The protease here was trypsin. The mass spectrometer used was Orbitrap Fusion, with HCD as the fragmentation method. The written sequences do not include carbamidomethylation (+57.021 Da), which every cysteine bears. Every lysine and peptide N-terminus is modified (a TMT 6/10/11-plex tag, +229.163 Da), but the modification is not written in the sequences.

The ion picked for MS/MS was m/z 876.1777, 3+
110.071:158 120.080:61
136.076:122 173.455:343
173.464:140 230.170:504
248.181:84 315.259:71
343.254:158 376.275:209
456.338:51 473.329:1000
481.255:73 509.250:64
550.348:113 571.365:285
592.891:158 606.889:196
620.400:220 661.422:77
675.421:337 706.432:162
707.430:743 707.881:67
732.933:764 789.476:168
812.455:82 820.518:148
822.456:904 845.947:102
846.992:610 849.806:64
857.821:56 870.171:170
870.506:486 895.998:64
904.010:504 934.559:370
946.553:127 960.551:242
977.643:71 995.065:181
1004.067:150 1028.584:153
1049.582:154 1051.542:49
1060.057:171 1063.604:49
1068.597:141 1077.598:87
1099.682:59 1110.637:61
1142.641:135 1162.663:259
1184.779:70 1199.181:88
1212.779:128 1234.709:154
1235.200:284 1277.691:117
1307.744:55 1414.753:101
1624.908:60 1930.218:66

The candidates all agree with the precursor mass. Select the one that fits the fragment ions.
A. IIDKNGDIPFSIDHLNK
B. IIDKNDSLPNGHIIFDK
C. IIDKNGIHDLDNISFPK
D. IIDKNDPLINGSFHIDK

Pick C, IIDKNGIHDLDNISFPK.

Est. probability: 99%
Fragment assignments:
- y1 +K, 376.275
- y2 +P, 473.329
- y3 +F, 620.400
- y4 +S, 707.430
- y5 +I, 820.518
- y6 +N, 934.559
- y7 +D, 1049.582
- y8 +L, 1162.663
- y9 +D, 1277.691
- y10 +H, 1414.753
- y10^2, 707.881
- y14^2, 1028.584
- y16^2 +ID, 1142.641
- b1 +I, 343.254
- b2 +I, 456.338
- b3 +D, 571.365
- b6 +KNG, 1099.682
- b6^2, 550.348
- b7 +I, 1212.779
- b7^2, 606.889
- b8^2 +H, 675.421
- b9^2 +D, 732.933
- b10^2 +L, 789.476
- b11^2 +D, 846.992
- b12^2 +N, 904.010
- b13^2 +I, 960.551
- b14^2 +S, 1004.067
- b15^2 +F, 1077.598
- b14-H2O^2, 995.065
- b15-H2O^2, 1068.597
- a1, 315.259
- a7, 1184.779
- prec-H2O^3, 870.171
- prec-NH3^3, 870.506
- H immonium, 110.071
- F immonium, 120.080
- tag ion, 230.170